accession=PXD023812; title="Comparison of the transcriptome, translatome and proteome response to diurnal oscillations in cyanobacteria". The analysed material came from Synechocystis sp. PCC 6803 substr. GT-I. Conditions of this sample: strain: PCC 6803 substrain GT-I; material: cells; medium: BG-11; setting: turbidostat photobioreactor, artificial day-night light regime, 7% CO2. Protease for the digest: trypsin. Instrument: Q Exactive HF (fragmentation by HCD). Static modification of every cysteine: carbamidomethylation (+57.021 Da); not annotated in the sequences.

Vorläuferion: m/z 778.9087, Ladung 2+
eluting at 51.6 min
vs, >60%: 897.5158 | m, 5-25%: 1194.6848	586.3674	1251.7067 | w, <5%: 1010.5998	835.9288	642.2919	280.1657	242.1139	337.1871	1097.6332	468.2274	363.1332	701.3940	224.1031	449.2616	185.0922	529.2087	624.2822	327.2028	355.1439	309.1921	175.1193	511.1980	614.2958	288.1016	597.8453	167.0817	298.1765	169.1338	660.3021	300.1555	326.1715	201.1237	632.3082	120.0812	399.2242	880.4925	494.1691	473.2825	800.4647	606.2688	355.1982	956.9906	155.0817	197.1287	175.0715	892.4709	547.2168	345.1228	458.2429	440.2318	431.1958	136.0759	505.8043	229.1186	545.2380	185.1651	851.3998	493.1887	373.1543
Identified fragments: 155.08 = int(GP), 167.08 = int(PS-H2O), 169.13 = int(PV-CO), 175.07 = b2+, 175.12 = y1+, 185.09 = int(PS), 197.13 = int(PV), 201.12 = int(SI), 224.10 = int(GPS-H2O), 229.12 = int(DI), 242.11 = int(GPS), 280.17 = int(PSI-H2O), 288.10 = b3-H2O+, 298.18 = int(PSI), 345.12 = b4-H2O+, 355.20 = int(GPSI), 363.13 = b4+, 373.15 = int(SMGP), 449.26 = y8++, 473.28 = y4+, 505.80 = y9++, 529.21 = b6-H2O+, 547.22 = b6+, 586.37 = y5+, 597.85 = y11++, 632.31 = a7+, 642.29 = b7-H2O+, 660.30 = b7+, 701.39 = y6+, 800.46 = y7+, 880.49 = y8-NH3+, 897.52 = y8+, 1010.60 = y9+, 1097.63 = y10+, 1194.68 = y11+, 1251.71 = y12+
Best match: SSMGPSIPVDINALR
Certainty: high
Alternative assignments: n/a
Molecular formula: C66H113N19O22S; Precursor error: +0.0 ppm; Intensity explained: 80%; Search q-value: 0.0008; Measured neutral mass: 1555.803 Da; Order not fixed by the main ion series: N12-L14